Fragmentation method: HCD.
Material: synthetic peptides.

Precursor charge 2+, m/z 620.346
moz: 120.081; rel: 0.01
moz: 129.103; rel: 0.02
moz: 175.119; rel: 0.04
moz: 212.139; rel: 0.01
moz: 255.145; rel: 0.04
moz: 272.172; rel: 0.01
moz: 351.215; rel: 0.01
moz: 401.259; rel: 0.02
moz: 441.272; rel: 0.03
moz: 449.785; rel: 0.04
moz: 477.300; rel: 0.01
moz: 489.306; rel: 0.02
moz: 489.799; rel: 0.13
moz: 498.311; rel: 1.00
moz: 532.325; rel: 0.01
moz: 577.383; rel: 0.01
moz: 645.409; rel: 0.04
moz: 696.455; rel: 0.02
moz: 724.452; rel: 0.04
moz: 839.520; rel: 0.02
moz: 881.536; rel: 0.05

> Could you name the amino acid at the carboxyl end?
R, arginine.

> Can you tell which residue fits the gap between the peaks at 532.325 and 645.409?
Observed 113.084, residue mass 113.084, matched to leucine or isoleucine (L/I).

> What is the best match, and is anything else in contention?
{"EDPPRLLFPR": "almost certain"}

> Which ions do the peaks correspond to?
175.119 y1, 272.172 y2, 532.325 y4, 645.409 y5, 401.259 y6^2+, 449.785 y7^2+, 498.311 y8^2+, 255.145 y2-NH3, 881.536 y7-NH3, 441.272 y7-NH3^2+, 489.799 y8-NH3^2+, 351.215 internal PPR, 577.383 internal PPRLL, 724.452 internal PPRLLF, 120.081 Imm-F

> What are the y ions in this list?
y1, y2, y4, y5, y6, y7 and y8.

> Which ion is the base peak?
The m/z 498.311 peak is y8^2+, meaning the last 8 residues (PPRLLFPR), charge 2+.

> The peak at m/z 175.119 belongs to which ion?
mz=175.119; ion=y1; description=the last residue (R), charge 1+